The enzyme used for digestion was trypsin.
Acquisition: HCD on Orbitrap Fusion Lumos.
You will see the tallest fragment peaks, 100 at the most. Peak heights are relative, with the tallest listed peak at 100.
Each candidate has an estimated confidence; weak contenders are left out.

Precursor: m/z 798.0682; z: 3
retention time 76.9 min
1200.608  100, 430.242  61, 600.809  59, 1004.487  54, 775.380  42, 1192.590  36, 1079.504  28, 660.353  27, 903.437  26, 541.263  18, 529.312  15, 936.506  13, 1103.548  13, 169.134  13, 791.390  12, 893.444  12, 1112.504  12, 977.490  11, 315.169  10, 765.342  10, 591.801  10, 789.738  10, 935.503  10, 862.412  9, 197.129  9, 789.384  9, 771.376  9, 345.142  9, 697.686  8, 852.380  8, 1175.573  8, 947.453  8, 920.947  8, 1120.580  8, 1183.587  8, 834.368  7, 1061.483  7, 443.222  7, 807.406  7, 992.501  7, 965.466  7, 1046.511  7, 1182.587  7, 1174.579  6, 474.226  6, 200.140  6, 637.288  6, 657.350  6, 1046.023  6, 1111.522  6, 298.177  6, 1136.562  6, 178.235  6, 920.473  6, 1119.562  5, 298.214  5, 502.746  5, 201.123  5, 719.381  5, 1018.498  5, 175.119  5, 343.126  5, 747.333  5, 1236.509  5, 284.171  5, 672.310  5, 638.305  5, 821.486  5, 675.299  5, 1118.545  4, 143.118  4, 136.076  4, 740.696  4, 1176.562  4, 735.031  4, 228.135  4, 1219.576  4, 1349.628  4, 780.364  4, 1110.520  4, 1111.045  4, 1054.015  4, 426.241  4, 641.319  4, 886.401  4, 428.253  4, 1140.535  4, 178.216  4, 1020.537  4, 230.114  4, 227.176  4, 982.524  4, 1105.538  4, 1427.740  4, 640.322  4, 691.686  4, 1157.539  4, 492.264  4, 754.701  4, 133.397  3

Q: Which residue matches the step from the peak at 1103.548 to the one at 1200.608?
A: The two peaks differ by 97.060; this matches proline (P), residue mass 97.053.

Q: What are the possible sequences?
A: LSDSAYQSINIPVTQDMVPSAR
Reliability: secure, 99%

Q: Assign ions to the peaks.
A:
| m/z | ion |
|---|---|
| 1200.608 | y11 |
| 430.242 | y4 |
| 600.809 | y11^2+ |
| 1004.487 | y9 |
| 775.380 | y7 |
| 1192.590 | b11 |
| 1079.504 | b10 |
| 660.353 | y6 |
| 903.437 | y8 |
| 541.263 | internal-PVTQD |
| 529.312 | y5 |
| 1103.548 | y10 |
| 169.134 | internal-PV-28 |
| 315.169 | internal-SIN |
| 765.342 | b7 |
| 591.801 | y11-18^2+ |
| 197.129 | internal-PV |
| 345.142 | internal-TQD |
| 852.380 | b8 |
| 1175.573 | b11-17 |
| 947.453 | b9-18 |
| 1183.587 | y11-17 |
| 834.368 | b8-18 |
| 1061.483 | b10-18 |
| 443.222 | y8-18^2+ |
| 965.466 | b9 |
| 1182.587 | y11-18 |
| 1174.579 | b11-18 |
| 474.226 | b5 |
| 200.140 | internal-IN-28 |
| 637.288 | b6 |
| 657.350 | y12^2+ |
| 298.177 | internal-PVT |
| 502.746 | y9^2+ |
| 201.123 | b2 |
| 175.119 | y1 |
| 747.333 | b7-18 |
| 136.076 | imm Y |
| 228.135 | internal-IN |
| 428.253 | internal-SINI |
| 230.114 | internal-TQ |
| 1427.740 | y13 |

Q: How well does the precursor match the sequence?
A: Theoretical m/z 798.0653; mass error +3.7 ppm.

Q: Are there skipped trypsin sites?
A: The peptide contains none.